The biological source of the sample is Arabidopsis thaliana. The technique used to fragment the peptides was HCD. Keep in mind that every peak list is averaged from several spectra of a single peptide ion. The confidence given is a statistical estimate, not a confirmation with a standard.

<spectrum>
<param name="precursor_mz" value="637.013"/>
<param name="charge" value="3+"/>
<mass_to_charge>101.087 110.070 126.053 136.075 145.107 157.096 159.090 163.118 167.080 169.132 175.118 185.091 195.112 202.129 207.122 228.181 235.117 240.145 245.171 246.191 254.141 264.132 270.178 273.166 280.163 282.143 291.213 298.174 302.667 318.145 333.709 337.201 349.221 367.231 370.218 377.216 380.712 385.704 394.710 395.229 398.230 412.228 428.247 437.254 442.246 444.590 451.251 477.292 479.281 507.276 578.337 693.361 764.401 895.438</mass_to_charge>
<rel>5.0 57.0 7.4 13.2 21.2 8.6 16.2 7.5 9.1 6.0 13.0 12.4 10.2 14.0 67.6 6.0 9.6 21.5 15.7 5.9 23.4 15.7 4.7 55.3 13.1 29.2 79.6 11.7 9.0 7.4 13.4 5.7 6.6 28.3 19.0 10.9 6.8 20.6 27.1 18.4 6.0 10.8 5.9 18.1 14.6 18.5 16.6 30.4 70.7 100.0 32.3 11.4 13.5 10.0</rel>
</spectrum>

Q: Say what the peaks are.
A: 291.213 y1 +K(itraq4), 477.292 y2 +W, 578.337 y3 +T, 693.361 y4 +D, 764.401 y5 +A, 895.438 y6 +M, 202.129 b1 +(itraq4)-G, 273.166 b2 +A, 370.218 b3 +P, 507.276 b4 +H, 254.141 b4++, 302.667 b5++ +P, 394.710 b7++ +PS, 451.251 b8++ +L, 385.704 b7-H2O++, 442.246 b8-H2O++, 245.171 a2, 479.281 a4, 157.096 int(PS-CO), 167.080 int(PS-H2O), 185.091 int(PS), 195.112 int(PP), 207.122 int(PH-CO), 235.117 int(PH), 264.132 int(PPS-H2O), 280.163 int(PSL-H2O), 282.143 int(PPS), 298.174 int(PSL), 395.229 int(PPSL), 110.070 Imm-H, 159.090 Imm-W, 145.107 cleaved tag

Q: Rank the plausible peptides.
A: (itraq4)-GAPHPPSLLMADTWK(itraq4)
Confidence in the match: 99%

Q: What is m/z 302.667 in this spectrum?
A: Assignment for m/z 302.667: b5++, i.e. the first 5 residues (GAPHP), charge 2+.

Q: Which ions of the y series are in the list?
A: y1, y2, y3, y4, y5 and y6.

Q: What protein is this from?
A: Glycine dehydrogenase (decarboxylating) 1, mitochondrial (GLDP1, Q94B78), residues 970 to 984; it is shared, with other genes numbering 1.